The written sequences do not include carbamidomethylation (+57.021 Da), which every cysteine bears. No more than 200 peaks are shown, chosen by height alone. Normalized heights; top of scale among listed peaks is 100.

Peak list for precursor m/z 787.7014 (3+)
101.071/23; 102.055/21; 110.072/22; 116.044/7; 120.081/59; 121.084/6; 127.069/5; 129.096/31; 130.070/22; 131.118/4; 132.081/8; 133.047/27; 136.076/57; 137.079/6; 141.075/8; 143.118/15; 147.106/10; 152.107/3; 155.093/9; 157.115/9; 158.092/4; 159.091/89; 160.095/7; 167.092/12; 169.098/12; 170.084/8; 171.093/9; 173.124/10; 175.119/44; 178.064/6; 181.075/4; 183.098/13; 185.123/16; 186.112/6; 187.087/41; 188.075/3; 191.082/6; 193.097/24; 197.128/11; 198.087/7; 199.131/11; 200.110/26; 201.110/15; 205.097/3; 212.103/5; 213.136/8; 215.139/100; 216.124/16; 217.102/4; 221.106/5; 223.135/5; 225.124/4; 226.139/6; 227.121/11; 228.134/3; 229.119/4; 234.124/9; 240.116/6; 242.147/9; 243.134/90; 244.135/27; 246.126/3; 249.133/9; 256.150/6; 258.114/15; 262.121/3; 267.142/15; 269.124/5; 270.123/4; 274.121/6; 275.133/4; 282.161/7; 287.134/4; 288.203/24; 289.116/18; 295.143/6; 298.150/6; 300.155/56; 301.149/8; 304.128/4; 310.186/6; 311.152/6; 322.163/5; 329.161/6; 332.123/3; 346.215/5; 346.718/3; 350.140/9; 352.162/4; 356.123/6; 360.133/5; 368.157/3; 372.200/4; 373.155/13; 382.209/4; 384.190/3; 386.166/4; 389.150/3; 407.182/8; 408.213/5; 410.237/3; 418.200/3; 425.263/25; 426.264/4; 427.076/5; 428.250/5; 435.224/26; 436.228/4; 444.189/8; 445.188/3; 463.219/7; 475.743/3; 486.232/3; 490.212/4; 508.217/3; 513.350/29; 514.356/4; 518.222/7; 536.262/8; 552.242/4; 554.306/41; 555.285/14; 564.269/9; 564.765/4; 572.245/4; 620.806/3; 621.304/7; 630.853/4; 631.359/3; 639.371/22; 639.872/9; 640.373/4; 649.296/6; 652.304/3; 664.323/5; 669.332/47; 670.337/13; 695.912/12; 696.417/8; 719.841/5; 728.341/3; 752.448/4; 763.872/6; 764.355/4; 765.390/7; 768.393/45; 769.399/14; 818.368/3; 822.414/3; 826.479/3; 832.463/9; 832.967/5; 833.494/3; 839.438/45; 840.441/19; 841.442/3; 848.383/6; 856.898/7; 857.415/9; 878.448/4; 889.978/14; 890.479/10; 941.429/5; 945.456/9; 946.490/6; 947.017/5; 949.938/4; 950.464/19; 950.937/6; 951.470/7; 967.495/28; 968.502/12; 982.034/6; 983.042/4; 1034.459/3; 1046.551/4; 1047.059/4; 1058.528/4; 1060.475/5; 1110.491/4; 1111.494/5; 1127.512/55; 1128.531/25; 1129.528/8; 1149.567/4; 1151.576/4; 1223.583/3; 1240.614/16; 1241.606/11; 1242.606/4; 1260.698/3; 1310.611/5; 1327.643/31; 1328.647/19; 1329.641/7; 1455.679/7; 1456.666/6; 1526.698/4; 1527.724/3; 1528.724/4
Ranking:
1. LEGYWGEAQSLCQAVDEHLR: 99%
Modifications: only the fixed ones | Formula: C102H153N29O34S | Backbone bonds with an ion: 16 of 19 | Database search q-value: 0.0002 | Protein match: Neurabin-2 (PPP1R9B, Q96SB3) | Location: 723-742 | Species: Homo sapiens
Peaks accounted for: 175.119 -> y_1, 288.203 -> y_2, 425.263 -> y_3, 213.136 -> y_3^2, 554.306 -> y_4, 669.332 -> y_5, 768.393 -> y_6, 839.438 -> y_7, 967.495 -> y_8, 564.269 -> y_9^2, 1240.614 -> y_10, 620.806 -> y_10^2, 1327.643 -> y_11, 664.323 -> y_11^2, 763.872 -> y_13^2, 856.898 -> y_15^2, 949.938 -> y_16^2, 243.134 -> b_2, 300.155 -> b_3, 463.219 -> b_4, 649.296 -> b_5, 1034.459 -> b_9, 158.092 -> y_1-NH3, 652.304 -> y_5-NH3, 822.414 -> y_7-NH3, 950.464 -> y_8-NH3, 475.743 -> y_8-NH3^2, 1110.491 -> y_9-NH3, 1223.583 -> y_10-NH3, 1310.611 -> y_11-NH3, 719.841 -> y_12-NH3^2, 848.383 -> y_15-NH3^2, 941.429 -> y_16-NH3^2, 225.124 -> b_2-H2O, 215.139 -> a_2, 435.224 -> a_4, 621.304 -> a_5, 246.126 -> LC-CO internal, 269.124 -> AQS-H2O internal, 274.121 -> LC internal, 287.134 -> AQS internal, 360.133 -> CQA internal, 386.166 -> GEAQ internal, 444.189 -> WGEA internal, 101.071 -> imm(Q), 102.055 -> imm(E), 110.072 -> imm(H), 136.076 -> imm(Y), 159.091 -> imm(W), 137.079 -> imm(Y)+i, 160.095 -> imm(W)+i, 244.135 -> b_2+i, 426.264 -> y_3+i, 436.228 -> a_4+i, 670.337 -> y_5+i, 769.399 -> y_6+i, 840.441 -> y_7+i, 841.442 -> y_7+2i, 951.470 -> y_8-NH3+i, 968.502 -> y_8+i, 1111.494 -> y_9-NH3+i, 1241.606 -> y_10+i, 1242.606 -> y_10+2i, 1328.647 -> y_11+i, 1329.641 -> y_11+2i

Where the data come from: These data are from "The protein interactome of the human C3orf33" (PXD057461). Source species: Homo sapiens. RIPA/IP buffer lysis, anti-Flag M2 magnetic bead pull-down, 3xFlag peptide elution, reduction, alkylation, trypsin digestion, C18 desalting; LC-MS/MS on Q Exactive. Experimental condition: strain: U2OS; material: cells; genotype: stable expression of 3xFlag-tagged C3orf33; treatment: anti-Flag affinity purification; medium: DMEM high glucose with 10% FBS; extract: anti-Flag bead eluate (3xFlag peptide competition). Digest: trypsin. Spectra from Q Exactive.